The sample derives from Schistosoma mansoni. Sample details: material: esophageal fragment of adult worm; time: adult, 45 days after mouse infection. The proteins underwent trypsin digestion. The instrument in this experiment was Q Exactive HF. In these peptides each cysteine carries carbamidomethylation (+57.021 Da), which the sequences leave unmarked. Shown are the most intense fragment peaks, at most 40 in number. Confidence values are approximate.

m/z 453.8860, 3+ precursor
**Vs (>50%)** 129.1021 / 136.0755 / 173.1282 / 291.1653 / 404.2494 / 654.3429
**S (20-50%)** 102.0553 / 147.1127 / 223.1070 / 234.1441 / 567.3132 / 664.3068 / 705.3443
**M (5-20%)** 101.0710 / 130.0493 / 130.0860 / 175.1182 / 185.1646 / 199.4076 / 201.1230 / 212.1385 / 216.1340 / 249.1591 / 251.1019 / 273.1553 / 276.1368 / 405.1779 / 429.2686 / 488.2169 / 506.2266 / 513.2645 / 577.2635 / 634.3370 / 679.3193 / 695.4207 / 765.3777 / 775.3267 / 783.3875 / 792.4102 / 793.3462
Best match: M[+15.9949]KETAESYLGSK
How sure: firm
Modified residues: oxidation on M1; Formula: C57H94N14O22S; Mass error: -1.9 ppm; Intensity explained: 75%; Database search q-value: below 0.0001; Protein: Putative heat shock protein 70 (Hsp70) (A0A3Q0KK62); Species: Schistosoma mansoni; Observed mass: 1358.636 Da; Order not fixed by the main ion series: M1-K2
Annotation:
102.0553 E immonium
129.1021 y1-H2O
130.0860 y1-NH3
136.0755 Y immonium
147.1127 y1
212.1385 b2-CH4SO
216.1340 y2-H2O
223.1070 int. SY-CO
234.1441 y2
251.1019 int. SY
273.1553 y3-H2O
276.1368 b2
291.1653 y3
404.2494 y4
405.1779 b3
488.2169 b4-H2O
506.2266 b4
513.2645 b5-CH4SO
567.3132 y5
577.2635 b5
654.3429 y6
765.3777 y7-H2O
775.3267 b7-H2O
783.3875 y7